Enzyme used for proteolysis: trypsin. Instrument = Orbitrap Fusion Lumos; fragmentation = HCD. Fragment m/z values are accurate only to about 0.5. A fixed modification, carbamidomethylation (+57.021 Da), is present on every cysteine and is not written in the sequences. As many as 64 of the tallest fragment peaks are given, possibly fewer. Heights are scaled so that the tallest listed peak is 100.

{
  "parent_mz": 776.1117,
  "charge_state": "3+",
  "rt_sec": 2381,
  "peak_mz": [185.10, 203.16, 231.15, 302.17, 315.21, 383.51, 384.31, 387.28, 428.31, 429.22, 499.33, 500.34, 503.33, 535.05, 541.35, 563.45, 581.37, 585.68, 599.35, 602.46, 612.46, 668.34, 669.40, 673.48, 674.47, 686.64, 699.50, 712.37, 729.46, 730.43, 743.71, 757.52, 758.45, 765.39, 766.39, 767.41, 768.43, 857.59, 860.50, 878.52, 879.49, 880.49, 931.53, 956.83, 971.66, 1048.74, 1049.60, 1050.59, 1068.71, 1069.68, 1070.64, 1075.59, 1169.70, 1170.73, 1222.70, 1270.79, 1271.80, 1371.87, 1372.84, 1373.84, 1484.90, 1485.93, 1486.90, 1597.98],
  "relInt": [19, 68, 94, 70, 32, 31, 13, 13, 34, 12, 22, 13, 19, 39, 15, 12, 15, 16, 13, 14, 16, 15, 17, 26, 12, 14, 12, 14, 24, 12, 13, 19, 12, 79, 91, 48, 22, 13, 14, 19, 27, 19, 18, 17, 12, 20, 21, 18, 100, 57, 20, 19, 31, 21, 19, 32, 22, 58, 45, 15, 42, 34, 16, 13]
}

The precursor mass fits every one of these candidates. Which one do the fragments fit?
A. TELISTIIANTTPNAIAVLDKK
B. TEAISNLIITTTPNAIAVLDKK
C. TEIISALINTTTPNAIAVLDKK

Answer: B, TEAISNLIITTTPNAIAVLDKK. Matched fragment ions of the b and y series: 15 for A, 20 for B and 18 for C.

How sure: 99%
Fragment assignments: y_4 = 503.33, y_5 +V = 602.46, y_6 +A = 673.48, y_8 +AI = 857.59, y_9 +N = 971.66, y_10 +P = 1068.71, y_10++ = 535.05, y_11 +T = 1169.70, y_11++ = 585.68, y_12 +T = 1270.79, y_13 +T = 1371.87, y_13++ = 686.64, y_14 +I = 1484.90, y_15 +I = 1597.98, y_18++ +SNL = 956.83, y_20++ +AI = 1048.74, y_20+++ = 699.50, b_2 +TE = 231.15, b_3 +A = 302.17, b_7 = 729.46, b_6-NH3 = 599.35, b_7-NH3 = 712.37, b_13-H2O++ = 669.40, a_2 = 203.16, a_4 = 387.28, y_6 M+1 = 674.47, b_7 M+1 = 730.43, y_10 M+1 = 1069.68, y_11 M+1 = 1170.73, y_12 M+1 = 1271.80, y_13 M+1 = 1372.84, y_14 M+1 = 1485.93